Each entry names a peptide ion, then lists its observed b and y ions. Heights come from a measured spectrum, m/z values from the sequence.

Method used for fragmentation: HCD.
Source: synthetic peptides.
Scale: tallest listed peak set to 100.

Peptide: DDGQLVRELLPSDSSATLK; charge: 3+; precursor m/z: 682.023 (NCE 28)
147.113 2 y1
231.061 5 b2
260.197 1 y2
288.083 1 b3
361.245 1 y3
392.701 1 b7^2
416.141 3 b4
432.282 1 y4
453.232 74 y9^2
457.222 16 b8^2
509.774 4 y10^2
513.764 8 b9^2
519.314 1 y5
529.225 3 b5
570.306 3 b10^2
606.346 5 y6
708.888 3 y13^2
721.373 7 y7
758.422 6 y14^2
784.395 2 b7
808.405 13 y8
814.965 8 y15^2
878.994 1 y16^2
905.457 100 y9
913.437 22 b8
1018.542 6 y10
1026.521 35 b9
1139.605 33 b10

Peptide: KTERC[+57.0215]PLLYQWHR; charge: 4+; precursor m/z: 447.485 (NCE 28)
175.119 13 y1
249.632 4 y3^2
312.178 21 y2
386.692 2 b6^2
395.193 6 y5^2
443.234 100 b7^2
451.735 3 y6^2
498.257 35 y3
499.776 24 b8^2
519.930 4 y11^3
553.612 30 y12^3
556.804 4 y8^2
581.308 15 b9^2
626.316 14 y4
636.819 5 y9^2
645.337 6 b10^2
675.324 3 b5
789.379 12 y5
885.461 3 b7
902.463 5 y6

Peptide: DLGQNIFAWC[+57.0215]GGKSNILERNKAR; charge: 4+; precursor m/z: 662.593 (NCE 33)
175.119 50 y1
229.118 74 b2
286.140 12 b3
414.198 4 b4
528.241 6 b5
534.955 14 y14^3
596.981 43 y15^3
600.844 18 y10^2
620.660 40 y16^3
644.395 12 y5
669.683 100 y17^3
693.402 10 y12^2
707.378 33 y18^3
721.913 73 y13^2
745.392 34 y19^3
788.394 10 b7
801.406 20 b21^3
801.928 96 y14^2
807.085 24 y21^3
894.968 87 y15^2
930.487 76 y16^2
1004.021 98 y17^2
1117.584 11 y19^2

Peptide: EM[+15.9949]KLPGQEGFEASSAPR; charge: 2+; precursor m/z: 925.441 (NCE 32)
175.119 1 y1
272.172 4 y2
277.085 7 b2
343.209 1 y3
405.180 5 b3
430.241 2 y4
517.273 2 y5
518.264 15 b4
588.310 6 y6
615.317 1 b5
666.813 11 y13^2
667.308 3 b12^2
717.353 2 y7
723.355 3 y14^2
787.402 3 y15^2
864.421 2 y8
921.442 9 y9
1050.485 6 y10
1178.544 2 y11
1235.565 7 y12
1332.618 100 y13
1333.609 27 b12
1445.702 8 y14
1573.797 2 y15

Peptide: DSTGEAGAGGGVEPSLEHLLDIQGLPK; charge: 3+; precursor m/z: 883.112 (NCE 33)
147.113 12 y1
203.066 5 b2
244.166 100 y2
361.135 4 b4
414.271 10 y4
490.178 13 b5
542.330 7 y5
561.215 7 b6
655.414 14 y6
770.441 12 y7
780.443 49 y14^2
844.965 12 y15^2
883.525 58 y8
923.009 8 y17^2
939.447 7 b20^2
951.520 17 y18^2
980.031 40 y19^2
996.609 11 y9
1015.549 13 y20^2
1044.060 30 y21^2
1079.579 17 y22^2
1133.668 11 y10
1262.710 12 y11
1559.879 26 y14

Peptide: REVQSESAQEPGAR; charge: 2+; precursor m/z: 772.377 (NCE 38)
175.119 32 y1
246.156 3 y2
286.151 12 b2
385.219 3 b3
400.230 100 y4
513.278 6 b4
529.273 2 y5
600.310 2 b5
657.331 2 y6
728.369 5 y7
729.353 13 b6
815.401 16 y8
816.385 10 b7
887.422 11 b8
944.443 5 y9
1015.480 17 b9
1031.475 14 y10
1144.523 54 b10
1159.534 7 y11
1258.602 13 y12
1298.597 3 b12
1369.634 8 b13
1387.645 14 y13

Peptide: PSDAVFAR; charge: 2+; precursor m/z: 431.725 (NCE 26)
175.119 22 y1
185.092 31 b2
300.119 11 b3
371.156 17 b4
393.224 23 y3
492.293 20 y4
563.330 24 y5
678.357 56 y6
765.389 100 y7

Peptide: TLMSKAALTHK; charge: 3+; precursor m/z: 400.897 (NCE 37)
147.113 26 y1
215.139 31 b2
284.172 65 y2
285.174 8 y5^2
320.692 3 y6^2
352.194 9 b7^2
384.740 12 y7^2
385.219 49 y3
428.256 17 y8^2
493.776 9 y9^2
498.303 20 y4
569.341 44 y5
632.344 3 b6
640.378 100 y6
703.381 7 b7
768.473 17 y7
855.505 29 y8

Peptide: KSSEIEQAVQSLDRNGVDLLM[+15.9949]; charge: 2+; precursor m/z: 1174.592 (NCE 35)
166.053 100 y1
216.134 32 b2
279.137 61 y2
303.166 13 b3
392.221 6 y3
432.209 64 b4
545.293 53 b5
674.336 38 b6
786.405 8 b14^2
802.394 26 b7
843.426 7 b15^2
871.937 7 b16^2
873.431 36 b8
933.482 13 y8
972.500 21 b9
978.985 32 b18^2
1048.509 5 y9
1100.558 6 b10

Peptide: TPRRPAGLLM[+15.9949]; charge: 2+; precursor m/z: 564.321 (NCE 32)
166.053 85 y1
279.137 44 y2
340.204 4 b6^2
355.209 8 b3
368.714 4 b7^2
387.221 3 y7^2
425.256 24 b8^2
465.271 12 y8^2
481.798 100 b9^2
511.310 31 b4
513.797 22 y9^2
617.333 17 y6
773.434 9 y7
962.589 5 b9

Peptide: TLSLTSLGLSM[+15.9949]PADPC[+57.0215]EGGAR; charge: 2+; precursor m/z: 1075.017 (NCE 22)
175.119 6 y1
215.139 3 b2
246.156 2 y2
302.171 5 b3
303.178 4 y3
360.199 11 y4
415.255 3 b4
489.242 3 y5
516.303 6 b5
603.335 5 b6
649.272 2 y6
716.419 8 b7
717.311 1 y14^2
746.325 74 y7
773.440 9 b8
773.853 2 y15^2
817.369 2 y16^2
861.352 18 y8
867.893 6 y17^2
886.524 14 b9
924.435 3 y18^2
932.389 2 y9
967.951 7 y19^2
973.556 9 b10
1029.442 100 y10
1120.592 14 b11
1176.477 18 y11
1263.509 36 y12
1288.682 4 b13
1376.593 8 y13
1403.709 14 b14
1433.615 36 y14
1546.699 6 y15
1633.731 6 y16
1734.779 2 y17
1789.835 1 b17